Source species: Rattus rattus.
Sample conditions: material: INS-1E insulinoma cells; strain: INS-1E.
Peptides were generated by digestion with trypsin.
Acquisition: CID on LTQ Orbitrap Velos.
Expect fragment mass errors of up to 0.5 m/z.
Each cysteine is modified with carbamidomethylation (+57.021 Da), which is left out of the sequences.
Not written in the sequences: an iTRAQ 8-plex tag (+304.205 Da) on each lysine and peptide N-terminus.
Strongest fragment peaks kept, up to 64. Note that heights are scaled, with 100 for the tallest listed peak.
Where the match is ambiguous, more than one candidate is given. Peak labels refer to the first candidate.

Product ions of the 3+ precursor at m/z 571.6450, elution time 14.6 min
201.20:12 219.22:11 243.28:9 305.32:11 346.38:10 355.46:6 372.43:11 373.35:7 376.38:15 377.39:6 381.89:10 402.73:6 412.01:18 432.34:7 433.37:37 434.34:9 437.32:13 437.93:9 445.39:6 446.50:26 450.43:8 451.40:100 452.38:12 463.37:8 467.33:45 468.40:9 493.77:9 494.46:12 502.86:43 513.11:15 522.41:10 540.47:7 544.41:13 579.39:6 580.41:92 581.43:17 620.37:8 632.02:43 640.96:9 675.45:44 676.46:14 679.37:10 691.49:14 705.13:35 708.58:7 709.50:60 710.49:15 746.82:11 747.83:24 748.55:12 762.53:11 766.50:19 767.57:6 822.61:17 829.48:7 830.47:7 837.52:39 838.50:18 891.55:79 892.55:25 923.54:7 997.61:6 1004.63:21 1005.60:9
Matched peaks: 451.40 [y1] | 580.41 [y2] | 709.50 [y3] | 355.46 [y3²⁺] | 822.61 [y4] | 412.01 [y4²⁺] | 640.96 [y8²⁺] | 433.37 [b1] | 675.45 [b3] | 762.53 [b4] | 381.89 [b4²⁺] | 891.55 [b5] | 446.50 [b5²⁺] | 1004.63 [b6] | 502.86 [b6²⁺] | 632.02 [b8²⁺] | 691.49 [y3-H2O] | 402.73 [y4-H2O²⁺] | 544.41 [b2-NH3] | 437.32 [b5-H2O²⁺] | 452.38 [y1 13C] | 581.43 [y2 13C] | 676.46 [b3 13C] | 710.49 [y3 13C] | 892.55 [b5 13C] | 1005.60 [b6 13C]
Putative peptide: QQNSELEEK [99%]
PTMs: only the fixed ones | Calculated monoisotopic mass: 1711.9202 Da | Mass error: -4.1 ppm | Matched intensity: 62% | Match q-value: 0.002 | Source protein: Golgin subfamily A member 2 (Golga2, Q62839) | Residues: 312-320 | Measured neutral mass: 1711.913 Da | Stretches of unproven order: Q2-N3